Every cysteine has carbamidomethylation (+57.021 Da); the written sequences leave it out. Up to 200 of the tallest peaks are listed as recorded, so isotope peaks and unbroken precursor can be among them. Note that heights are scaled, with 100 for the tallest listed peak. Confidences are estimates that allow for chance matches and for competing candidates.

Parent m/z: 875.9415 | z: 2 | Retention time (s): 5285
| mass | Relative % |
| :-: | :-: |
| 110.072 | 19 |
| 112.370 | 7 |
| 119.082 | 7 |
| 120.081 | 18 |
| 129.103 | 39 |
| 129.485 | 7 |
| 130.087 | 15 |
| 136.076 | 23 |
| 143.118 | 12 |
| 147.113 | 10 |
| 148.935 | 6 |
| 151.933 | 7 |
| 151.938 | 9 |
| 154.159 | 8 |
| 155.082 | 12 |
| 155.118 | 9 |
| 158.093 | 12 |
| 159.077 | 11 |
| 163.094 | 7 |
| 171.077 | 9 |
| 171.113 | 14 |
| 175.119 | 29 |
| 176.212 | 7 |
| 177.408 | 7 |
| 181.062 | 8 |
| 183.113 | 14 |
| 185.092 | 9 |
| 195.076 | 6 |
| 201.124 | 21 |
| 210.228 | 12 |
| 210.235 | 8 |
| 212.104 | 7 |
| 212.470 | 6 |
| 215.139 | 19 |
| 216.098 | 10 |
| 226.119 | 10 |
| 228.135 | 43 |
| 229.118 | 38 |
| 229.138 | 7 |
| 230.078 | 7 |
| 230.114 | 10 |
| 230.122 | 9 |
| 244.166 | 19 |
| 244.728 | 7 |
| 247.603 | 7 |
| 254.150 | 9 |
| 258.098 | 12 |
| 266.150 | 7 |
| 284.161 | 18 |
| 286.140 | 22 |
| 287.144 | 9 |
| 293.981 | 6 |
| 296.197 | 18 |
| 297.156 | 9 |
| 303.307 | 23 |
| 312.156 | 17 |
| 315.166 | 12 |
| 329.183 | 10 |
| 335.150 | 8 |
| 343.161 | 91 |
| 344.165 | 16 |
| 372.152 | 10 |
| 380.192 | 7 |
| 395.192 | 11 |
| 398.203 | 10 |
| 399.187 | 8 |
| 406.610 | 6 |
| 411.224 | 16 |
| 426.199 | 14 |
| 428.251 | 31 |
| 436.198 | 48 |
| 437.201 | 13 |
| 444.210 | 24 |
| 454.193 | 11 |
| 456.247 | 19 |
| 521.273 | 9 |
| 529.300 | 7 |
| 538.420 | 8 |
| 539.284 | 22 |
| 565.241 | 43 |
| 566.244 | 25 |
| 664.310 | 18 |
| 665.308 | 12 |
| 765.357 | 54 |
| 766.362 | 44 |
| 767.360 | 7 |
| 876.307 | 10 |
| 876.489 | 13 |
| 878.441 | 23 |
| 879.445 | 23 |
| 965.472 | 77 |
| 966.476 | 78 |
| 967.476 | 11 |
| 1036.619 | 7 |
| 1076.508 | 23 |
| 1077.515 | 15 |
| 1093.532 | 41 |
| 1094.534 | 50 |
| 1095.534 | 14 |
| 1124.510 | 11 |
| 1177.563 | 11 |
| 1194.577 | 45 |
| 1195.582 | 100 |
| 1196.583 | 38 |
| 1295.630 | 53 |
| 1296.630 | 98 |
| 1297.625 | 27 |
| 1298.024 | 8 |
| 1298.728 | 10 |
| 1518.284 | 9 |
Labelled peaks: y1-NH3 = 158.093, y1 = 175.119, b3 = 228.135, b3 13C = 229.138, GLD internal = 286.140, GLD internal 13C = 287.144, a4 = 315.166, QSL internal = 329.183, y2 = 335.150, b4 = 343.161, b4 13C = 344.165, a5 = 428.251, y3 = 436.198, y3 13C = 437.201, b5 = 456.247, b6-H2O = 539.284, y4 = 565.241, y4 13C = 566.244, y5 = 664.310, y5 13C = 665.308, y6 = 765.357, y6 13C = 766.362, y6 13C2 = 767.360, y7 = 878.441, y7 13C = 879.445, y8 = 965.472, y8 13C = 966.476, y8 13C2 = 967.476, y9-NH3 = 1076.508, y9-NH3 13C = 1077.515, y9 = 1093.532, y9 13C = 1094.534, y9 13C2 = 1095.534, y10-NH3 = 1177.563, y10 = 1194.577, y11 = 1295.630
Top hit: GGLDLTTQSLTVETCR (prob. 99%)
Modifications: only the fixed ones
Precursor mass error: +6.7 ppm
Explained intensity: 49%
Bonds covered: 13 of 15
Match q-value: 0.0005
Protein: Leucine-rich repeat-containing protein 45 (Lrrc45, Q8CIM1)
Taxon: Mus musculus
Observed mass: 1749.868 Da

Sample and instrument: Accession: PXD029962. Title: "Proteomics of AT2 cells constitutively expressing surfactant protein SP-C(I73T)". Sample: Mus musculus. Conditions of this sample: strain: C57BL/6J; material: isolated lung alveolar type 2 cells; genotype: Sftpc I73T knock-in (I73T/CreERT). The peptides come from proteins digested with trypsin. Fragment spectra were generated by HCD and measured on Q Exactive HF.